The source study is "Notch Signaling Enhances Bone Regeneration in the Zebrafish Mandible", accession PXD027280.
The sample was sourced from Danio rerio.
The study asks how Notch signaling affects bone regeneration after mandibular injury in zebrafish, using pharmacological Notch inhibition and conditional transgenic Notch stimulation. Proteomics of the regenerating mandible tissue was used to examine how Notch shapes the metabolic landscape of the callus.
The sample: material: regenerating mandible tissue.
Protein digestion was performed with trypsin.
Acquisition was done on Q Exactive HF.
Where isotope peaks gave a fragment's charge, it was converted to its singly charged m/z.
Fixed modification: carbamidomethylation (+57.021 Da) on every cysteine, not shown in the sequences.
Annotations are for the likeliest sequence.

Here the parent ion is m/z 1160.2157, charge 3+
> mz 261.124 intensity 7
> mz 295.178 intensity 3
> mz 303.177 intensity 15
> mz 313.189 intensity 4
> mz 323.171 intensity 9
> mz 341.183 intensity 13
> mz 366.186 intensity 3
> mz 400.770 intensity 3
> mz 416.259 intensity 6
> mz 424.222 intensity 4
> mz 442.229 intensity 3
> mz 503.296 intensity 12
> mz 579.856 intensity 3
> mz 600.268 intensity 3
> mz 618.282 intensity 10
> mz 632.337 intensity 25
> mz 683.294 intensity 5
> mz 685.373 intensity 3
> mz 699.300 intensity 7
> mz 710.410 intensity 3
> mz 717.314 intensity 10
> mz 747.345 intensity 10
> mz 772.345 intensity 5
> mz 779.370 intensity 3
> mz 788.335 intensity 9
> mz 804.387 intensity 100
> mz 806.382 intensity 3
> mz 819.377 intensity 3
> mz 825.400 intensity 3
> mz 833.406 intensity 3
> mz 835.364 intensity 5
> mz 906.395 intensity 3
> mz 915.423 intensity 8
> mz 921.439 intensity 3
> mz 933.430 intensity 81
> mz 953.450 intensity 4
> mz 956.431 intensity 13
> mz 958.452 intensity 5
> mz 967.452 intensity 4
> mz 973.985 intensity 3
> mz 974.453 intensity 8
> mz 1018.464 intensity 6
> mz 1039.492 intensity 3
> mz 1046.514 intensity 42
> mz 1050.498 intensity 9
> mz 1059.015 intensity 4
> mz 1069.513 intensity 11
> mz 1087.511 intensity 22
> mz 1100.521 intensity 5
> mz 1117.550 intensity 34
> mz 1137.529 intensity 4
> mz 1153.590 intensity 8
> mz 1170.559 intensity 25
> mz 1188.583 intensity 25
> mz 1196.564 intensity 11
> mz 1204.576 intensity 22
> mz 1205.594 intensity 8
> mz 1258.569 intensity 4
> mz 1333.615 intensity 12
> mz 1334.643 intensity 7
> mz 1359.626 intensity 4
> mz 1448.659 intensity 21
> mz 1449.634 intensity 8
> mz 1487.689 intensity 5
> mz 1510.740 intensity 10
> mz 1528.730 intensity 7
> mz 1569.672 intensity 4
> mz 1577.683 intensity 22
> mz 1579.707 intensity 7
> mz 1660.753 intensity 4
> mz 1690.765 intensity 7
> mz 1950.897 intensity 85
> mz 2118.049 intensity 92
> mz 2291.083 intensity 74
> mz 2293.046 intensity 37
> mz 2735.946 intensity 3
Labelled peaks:
ion	m/z
y2+ +QR	303.177
y3+ +I	416.259
y4+ +S	503.296
y5+ +E	632.337
y7+ +GD	804.387
y8+ +E	933.430
y9+ +L	1046.514
y10+ +A	1117.550
y11+ +S	1204.576
y12+ +E	1333.615
y13+ +D	1448.659
y14+ +E	1577.683
y15+ +L	1690.765
y17+ +PY	1950.897
y21+	2291.083
y22++ +T	1196.564
b8+	717.314
b9+ +A	788.335
b11+ +SV	974.453
b12+ +L	1087.511
b13+ +T	1188.583
b17+	1528.730
y8-H2O+	915.423
y10-NH3+	1100.521
y17-NH3++	967.452
y21-NH3++	1137.529
b8-H2O+	699.300
b11-H2O+	956.431
b12-H2O+	1069.513
b13-H2O+	1170.559
b17-H2O+	1510.740
int PY	261.124
int PGSV	341.183
int PYLED	618.282
Possible identities:
1. SSEGADGLASVLTPGSVPYLEDESALEGDESIQR: 99%
Modifications: none
Formula: C146H232N38O60
Theoretical neutral mass: 3477.6271 Da
Mass error: -0.5 ppm
Share of listed intensity explained: 71%
Protein match: Uncharacterized protein si:ch211-183d21.1 (si:ch211-183d21.1, A0AC58ISJ4)
Measured neutral mass: 3477.625 Da